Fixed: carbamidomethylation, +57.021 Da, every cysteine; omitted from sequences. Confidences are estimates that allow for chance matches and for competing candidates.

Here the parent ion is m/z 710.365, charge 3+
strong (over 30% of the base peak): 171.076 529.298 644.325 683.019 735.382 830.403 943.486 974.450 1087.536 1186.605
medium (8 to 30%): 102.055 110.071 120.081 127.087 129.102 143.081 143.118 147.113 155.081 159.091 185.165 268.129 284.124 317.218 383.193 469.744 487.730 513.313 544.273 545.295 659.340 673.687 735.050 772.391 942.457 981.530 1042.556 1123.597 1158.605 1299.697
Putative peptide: GRISVGSDSDLVIWDPDAVK
Estimated confidence: firm, 99%
Mods: none; Chemical formula: C93H149N25O32; Backbone bonds with an ion: 11 of 19; Protein's organism: Homo sapiens
Peak annotations:
mz,ion
529.298,y5+
974.450,b10+
830.403,y7+
943.486,y8+
1087.536,b11+
1186.605,b12+
644.325,y6+
1042.556,y9+
1158.605,a12+
159.091,W immonium
772.391,b8+
129.102,y1-H2O+
942.457,b18++
284.124,internal-PDA
147.113,y1+
544.273,b11++
383.193,internal-PDAV
487.730,b10++
317.218,y3+
1299.697,b13+
513.313,b5+

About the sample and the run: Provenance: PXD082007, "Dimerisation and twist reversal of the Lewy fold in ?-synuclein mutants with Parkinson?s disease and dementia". The biological source of the sample is Homo sapiens. The sample: material: brain; extract: sarkosyl-insoluble fraction; method: label-free LC-MS/MS, Q Exactive Plus. The digestion used trypsin. Peptide fragmentation: HCD.